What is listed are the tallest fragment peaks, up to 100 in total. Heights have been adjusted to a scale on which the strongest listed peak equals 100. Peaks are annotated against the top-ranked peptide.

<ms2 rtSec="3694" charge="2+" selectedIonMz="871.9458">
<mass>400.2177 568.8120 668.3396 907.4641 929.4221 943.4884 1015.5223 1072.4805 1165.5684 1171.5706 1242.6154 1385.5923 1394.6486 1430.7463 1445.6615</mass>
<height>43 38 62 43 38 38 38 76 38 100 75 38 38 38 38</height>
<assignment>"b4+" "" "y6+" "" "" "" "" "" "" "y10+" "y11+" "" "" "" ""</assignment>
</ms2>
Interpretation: ALQSTAVEQFSMVFGK (prob. 90%)
Precursor mass error: +3.5 ppm
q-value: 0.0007
Protein match: Atypical kinase COQ8A, mitochondrial (Coq8a, Q60936)
Position in protein: 42-57
Protein's organism: Mus musculus
Observed mass: 1741.877 Da

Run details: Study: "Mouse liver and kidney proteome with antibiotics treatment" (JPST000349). The sample derives from Mus musculus. enzyme=trypsin. Instrument of acquisition: TripleTOF 5600.